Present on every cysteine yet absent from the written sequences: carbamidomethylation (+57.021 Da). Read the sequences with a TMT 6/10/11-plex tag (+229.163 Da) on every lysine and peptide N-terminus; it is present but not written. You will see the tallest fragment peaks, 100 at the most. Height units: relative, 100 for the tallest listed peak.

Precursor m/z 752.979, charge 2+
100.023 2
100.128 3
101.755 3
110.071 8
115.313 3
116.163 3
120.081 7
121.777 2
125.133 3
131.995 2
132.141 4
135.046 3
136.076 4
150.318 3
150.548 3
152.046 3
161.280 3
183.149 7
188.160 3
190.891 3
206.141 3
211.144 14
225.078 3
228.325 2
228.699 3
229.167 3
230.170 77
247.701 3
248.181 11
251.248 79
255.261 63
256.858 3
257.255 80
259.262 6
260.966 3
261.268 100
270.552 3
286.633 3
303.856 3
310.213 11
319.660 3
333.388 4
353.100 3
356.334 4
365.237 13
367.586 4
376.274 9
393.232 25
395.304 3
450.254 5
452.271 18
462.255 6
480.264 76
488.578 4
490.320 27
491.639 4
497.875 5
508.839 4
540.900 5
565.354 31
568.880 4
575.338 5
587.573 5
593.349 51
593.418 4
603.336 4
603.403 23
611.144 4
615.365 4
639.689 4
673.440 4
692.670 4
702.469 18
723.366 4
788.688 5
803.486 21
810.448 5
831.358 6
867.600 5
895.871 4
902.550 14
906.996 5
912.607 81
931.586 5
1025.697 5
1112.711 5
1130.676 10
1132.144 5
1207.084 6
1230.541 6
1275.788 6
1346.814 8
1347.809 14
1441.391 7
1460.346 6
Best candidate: YSIPIVLNK
Reliability: 75%
Close rivals: YSIPLVLNK (prob. 20%)
Leucine and isoleucine cannot be told apart here.
Precursor neutral mass: 1503.943 Da
Annotation, assuming the first:
912.607 y6
230.170 whole tag
480.264 b2
593.349 b3
565.354 a3
490.320 y2
393.232 b1
603.403 y3
803.486 b5
452.271 a2
702.469 y4
902.550 b6
365.237 a1
310.213 internal-PIV
376.274 y1
462.255 b2-H2O
575.338 b3-H2O
1112.711 y8
1025.697 y7
136.076 imm(Y)

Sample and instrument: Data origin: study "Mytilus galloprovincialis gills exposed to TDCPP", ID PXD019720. The sample originates from Mytilus galloprovincialis. The sample: run type: fraction series; material: gills; mixed conditions: control, solvent control (acetone) and TDCPP 10 µg/L at 7 and 28 days; extract: high pH reversed-phase peptide fraction; fraction: fraction 8. For digestion, trypsin was used. Recorded on LTQ Orbitrap Elite.